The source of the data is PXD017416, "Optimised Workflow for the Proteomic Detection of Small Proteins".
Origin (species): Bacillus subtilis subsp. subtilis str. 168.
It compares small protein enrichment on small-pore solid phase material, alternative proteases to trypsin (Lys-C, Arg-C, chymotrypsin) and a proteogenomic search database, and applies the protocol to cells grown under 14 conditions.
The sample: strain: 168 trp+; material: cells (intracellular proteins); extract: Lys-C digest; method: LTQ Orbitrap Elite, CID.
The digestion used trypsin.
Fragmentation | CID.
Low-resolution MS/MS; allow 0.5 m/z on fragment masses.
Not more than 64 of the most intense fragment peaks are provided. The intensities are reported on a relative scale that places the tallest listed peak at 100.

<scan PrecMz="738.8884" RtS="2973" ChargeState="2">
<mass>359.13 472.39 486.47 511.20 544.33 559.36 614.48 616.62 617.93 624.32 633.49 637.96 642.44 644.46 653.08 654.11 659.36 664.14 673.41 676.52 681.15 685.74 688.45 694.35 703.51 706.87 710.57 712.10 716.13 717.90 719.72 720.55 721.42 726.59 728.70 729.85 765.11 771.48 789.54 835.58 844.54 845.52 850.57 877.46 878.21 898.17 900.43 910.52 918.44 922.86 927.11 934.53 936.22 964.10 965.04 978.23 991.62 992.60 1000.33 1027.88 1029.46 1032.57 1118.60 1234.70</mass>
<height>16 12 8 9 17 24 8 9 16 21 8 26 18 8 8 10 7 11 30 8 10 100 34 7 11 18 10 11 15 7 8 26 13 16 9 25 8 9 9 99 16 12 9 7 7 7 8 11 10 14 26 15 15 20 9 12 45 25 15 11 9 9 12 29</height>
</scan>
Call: LEGGEGVFESIRAL, 99%
PTMs: none
Elemental formula: C65H105N17O22
Error: +0.2 ppm
Intensity explained: 42%
Backbone bonds with an ion: 8 of 13
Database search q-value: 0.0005
From protein: 3-methyl-2-oxobutanoate hydroxymethyltransferase (panB, P52996)
Location: 113-126
Organism: Bacillus subtilis
Measured neutral mass: 1475.762 Da
Termini: one end was not made by the enzyme
Peak identities: y4 = 472.39, y5 = 559.36, y6 = 688.45, y7 = 835.58, y8 = 934.53, y9 = 991.62, y12 = 1234.70, y12(2+) = 617.93, b7 = 642.44, b8 = 789.54, b9 = 918.44, b11 = 1118.60, b7-18 = 624.32, b8-18 = 771.48, b9-18 = 900.43, a7 = 614.48, b13(2+) or y13-18(2+) = 673.41, p-18(2+) = 729.85, y9 isotope = 992.60